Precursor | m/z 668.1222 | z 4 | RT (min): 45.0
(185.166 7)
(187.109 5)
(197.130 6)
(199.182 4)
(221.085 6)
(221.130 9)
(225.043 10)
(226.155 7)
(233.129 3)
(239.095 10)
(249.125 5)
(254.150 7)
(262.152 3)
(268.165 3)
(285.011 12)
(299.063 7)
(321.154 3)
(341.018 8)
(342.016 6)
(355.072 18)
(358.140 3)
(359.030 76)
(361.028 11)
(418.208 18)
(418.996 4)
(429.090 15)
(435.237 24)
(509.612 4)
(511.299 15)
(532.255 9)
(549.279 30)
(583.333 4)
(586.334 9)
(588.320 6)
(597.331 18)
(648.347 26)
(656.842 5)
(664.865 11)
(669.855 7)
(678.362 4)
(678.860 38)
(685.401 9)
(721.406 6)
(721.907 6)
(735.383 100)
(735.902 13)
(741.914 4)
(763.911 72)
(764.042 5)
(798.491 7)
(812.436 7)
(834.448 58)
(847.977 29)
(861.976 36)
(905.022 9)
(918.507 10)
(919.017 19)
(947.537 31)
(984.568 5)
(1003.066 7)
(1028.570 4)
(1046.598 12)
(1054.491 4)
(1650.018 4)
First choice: RFRENLIYTYIGPVLVSVNPYR
Confidence in the match: probable, 90%
Formula: C125H193N33O32
Organism: Homo sapiens
Observed mass: 2668.460 Da
Ions assigned: y3 (435.237), y4 (549.279), y5 (648.347), y6 (735.383), y7 (834.448), y8 (947.537), y9 (1046.598), b9++ (597.331), b10++ (678.860), b12++ (763.911), b12+++ (509.612), b13++ (812.436), b14++ (861.976), b15++ (918.507), y2-NH3 (321.154), y3-NH3 (418.208), y4-NH3 (532.255), y16-NH3++ (919.017), b9-H2O++ (588.320), b10-H2O++ (669.855), b17-NH3++ (1003.066), int. VS (187.109), int. PV (197.130), int. GPV (254.150), int. IGP (268.165)

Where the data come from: organism=Homo sapiens. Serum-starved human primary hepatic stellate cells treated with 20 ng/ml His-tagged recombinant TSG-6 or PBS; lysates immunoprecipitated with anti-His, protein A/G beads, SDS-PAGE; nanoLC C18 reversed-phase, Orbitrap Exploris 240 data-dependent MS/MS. Sample conditions: material: primary hepatic stellate cells; treatment: vehicle (PBS); time: 1 h; extract: anti-His tag co-immunoprecipitation. The enzyme used for digestion was trypsin. Fragmentation | HCD.